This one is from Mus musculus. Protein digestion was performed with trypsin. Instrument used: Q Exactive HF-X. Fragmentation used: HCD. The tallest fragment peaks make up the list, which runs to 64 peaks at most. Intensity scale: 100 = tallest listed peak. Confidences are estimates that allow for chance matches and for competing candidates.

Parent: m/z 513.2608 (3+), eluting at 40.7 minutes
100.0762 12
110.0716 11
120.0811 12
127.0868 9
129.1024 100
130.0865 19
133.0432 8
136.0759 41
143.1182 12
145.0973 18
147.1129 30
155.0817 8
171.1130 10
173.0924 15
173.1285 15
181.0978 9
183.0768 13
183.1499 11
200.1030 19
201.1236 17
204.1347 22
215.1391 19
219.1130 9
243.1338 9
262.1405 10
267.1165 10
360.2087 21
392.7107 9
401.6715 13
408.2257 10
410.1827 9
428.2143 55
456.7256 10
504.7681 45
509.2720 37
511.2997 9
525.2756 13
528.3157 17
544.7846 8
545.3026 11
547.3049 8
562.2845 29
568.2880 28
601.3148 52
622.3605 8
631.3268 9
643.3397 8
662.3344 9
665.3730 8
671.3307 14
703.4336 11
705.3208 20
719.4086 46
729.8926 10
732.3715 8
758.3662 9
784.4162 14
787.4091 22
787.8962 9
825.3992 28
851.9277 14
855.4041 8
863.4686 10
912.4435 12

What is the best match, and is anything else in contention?
1. KC[+57.0215]AGC[+57.0215]KNPITGFGK, probability 99%

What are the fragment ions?
y1-H2O 129.1024; y7 719.4086; y5 509.2720; y1 147.1129; y2 204.1347; y7(2+) 360.2087; b6 705.3208; y1-NH3 130.0865; b7-NH3(2+) 401.6715; F immonium 120.0811; y4 408.2257; b7(2+) 410.1827; C(cam) immonium 133.0432; y6 622.3605
Likely also present: LGPDDPNVAK, 2+, precursor 513.27. Ions: b2 171.1130; y5 528.3157; y6 643.3397; y7 758.3662; y9 912.4435